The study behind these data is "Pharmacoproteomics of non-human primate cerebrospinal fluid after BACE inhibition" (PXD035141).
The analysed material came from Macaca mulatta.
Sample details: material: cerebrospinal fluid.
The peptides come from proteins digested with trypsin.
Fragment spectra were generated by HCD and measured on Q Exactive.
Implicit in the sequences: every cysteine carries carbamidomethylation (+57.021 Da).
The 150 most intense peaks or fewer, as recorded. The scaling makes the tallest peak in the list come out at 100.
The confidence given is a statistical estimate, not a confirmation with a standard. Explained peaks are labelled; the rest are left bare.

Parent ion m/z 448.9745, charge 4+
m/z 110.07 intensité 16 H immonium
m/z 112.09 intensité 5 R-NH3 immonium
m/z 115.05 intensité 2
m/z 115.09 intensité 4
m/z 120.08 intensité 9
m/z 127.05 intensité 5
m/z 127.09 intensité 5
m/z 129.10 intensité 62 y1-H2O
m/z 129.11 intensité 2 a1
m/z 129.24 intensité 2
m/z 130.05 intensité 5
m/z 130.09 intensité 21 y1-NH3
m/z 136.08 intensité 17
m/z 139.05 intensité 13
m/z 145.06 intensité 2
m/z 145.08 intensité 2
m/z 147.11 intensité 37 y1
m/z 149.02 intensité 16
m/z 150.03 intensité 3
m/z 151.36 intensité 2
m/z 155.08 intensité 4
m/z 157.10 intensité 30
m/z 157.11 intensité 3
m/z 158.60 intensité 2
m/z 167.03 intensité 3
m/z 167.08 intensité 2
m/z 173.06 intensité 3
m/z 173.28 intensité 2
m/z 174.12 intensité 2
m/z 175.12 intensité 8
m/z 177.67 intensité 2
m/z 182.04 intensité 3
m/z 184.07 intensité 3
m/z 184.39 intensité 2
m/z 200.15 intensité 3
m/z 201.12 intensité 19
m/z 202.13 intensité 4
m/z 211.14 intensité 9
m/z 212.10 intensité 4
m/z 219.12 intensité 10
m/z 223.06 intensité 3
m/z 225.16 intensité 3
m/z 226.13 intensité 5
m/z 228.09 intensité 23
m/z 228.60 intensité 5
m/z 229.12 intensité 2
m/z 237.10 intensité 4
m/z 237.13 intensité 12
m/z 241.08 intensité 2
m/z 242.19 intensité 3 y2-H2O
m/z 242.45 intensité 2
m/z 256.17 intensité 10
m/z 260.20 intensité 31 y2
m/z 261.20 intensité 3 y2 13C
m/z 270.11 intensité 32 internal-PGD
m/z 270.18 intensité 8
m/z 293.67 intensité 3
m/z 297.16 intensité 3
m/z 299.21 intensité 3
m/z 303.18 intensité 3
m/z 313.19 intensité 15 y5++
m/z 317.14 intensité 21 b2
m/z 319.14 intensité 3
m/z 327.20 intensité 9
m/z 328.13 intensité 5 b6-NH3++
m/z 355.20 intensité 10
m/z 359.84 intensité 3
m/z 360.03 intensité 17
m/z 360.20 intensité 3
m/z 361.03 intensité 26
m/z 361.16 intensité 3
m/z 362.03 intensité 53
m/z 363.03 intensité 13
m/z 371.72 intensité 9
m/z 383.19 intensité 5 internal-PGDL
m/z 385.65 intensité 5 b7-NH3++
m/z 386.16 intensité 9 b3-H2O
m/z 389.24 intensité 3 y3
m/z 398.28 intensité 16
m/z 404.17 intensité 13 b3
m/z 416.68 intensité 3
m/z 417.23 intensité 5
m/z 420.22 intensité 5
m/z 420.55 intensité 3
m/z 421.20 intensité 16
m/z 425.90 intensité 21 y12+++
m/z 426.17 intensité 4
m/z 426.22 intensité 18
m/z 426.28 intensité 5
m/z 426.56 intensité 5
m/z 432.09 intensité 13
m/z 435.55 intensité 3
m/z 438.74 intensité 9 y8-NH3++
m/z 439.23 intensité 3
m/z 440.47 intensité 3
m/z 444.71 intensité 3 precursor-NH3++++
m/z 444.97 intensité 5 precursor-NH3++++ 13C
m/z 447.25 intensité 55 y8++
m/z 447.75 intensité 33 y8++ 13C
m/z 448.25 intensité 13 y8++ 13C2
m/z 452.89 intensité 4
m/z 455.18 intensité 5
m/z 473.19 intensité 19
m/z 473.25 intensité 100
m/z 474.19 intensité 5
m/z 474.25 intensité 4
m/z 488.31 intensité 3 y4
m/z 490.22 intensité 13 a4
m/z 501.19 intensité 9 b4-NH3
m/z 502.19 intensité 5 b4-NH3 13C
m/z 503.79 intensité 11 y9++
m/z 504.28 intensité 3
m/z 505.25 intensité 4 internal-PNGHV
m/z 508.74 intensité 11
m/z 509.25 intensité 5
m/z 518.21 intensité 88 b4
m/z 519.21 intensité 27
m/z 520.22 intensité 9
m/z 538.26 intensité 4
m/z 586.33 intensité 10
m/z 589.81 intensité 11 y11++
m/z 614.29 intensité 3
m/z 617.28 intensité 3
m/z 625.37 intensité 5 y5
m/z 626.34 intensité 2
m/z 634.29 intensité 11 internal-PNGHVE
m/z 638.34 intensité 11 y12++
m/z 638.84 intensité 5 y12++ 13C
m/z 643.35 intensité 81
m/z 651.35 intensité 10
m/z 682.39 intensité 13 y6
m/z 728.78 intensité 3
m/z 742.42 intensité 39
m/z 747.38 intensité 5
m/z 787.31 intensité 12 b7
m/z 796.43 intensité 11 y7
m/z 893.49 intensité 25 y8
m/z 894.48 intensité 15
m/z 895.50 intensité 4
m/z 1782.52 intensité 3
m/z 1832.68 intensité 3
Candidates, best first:
#1 RCSNPGDLPNGHVEIK (very strong, 99%)
Modified residues: only the fixed ones
Chemical formula: C74H121N25O25S
Backbone bonds with an ion: 13 of 15
Precursor neutral mass: 1791.869 Da